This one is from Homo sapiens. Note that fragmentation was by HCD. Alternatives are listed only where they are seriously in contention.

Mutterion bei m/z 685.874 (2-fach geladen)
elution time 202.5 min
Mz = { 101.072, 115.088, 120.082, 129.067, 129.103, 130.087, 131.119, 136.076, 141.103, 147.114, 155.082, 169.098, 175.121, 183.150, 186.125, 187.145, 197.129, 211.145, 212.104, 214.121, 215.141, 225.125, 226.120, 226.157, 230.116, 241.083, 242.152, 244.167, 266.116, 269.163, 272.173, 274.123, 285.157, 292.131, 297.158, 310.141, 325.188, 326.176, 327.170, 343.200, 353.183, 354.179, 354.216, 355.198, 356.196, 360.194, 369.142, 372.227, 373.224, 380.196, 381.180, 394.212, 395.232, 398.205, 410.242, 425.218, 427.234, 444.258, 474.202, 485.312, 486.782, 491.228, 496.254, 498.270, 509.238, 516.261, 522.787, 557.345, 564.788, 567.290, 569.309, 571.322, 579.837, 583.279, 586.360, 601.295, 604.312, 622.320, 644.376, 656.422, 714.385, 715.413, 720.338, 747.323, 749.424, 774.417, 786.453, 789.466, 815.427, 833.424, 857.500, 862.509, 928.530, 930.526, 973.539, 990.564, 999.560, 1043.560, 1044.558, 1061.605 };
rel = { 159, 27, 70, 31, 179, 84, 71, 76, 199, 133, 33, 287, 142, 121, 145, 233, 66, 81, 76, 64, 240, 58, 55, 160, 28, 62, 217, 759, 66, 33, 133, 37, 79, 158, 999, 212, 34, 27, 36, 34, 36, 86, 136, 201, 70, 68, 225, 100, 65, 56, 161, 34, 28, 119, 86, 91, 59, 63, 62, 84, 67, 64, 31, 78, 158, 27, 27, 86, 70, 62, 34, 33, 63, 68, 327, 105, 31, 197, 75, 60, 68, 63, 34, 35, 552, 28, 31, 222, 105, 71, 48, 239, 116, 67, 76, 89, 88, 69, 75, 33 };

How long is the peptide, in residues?
Number of residues: 12.

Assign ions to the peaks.
y1+ 147.114
y2+ 244.167
y3+ 372.227
y4+ 485.312
y5+ 586.360
y6+ 749.424
y7+ 862.509
y8+ 990.564
y9+ 1061.605
y10++ 579.837
b3+ 310.141
b4+ 381.180
b5+ 509.238
b6+ 622.320
y1-H2O+ 129.103
y1-NH3+ 130.087
y2-H2O+ 226.157
y3-H2O+ 354.216
y3-NH3+ 355.198
y8-NH3+ 973.539
y8-H2O++ 486.782
y10-NH3++ 571.322
b3-H2O+ 292.131
b5-H2O+ 491.228
b6-H2O+ 604.312
a4+ 353.183
internal-PAQ 297.158
internal-TLQ-H2O 325.188
internal-TLQ 343.200
internal-TPAQ 398.205
internal-PAQL 410.242
Q immonium 101.072
Y immonium 136.076

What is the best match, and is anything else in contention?
- [Gln->pyro-Glu]-QTPAQLYTLQPK 99%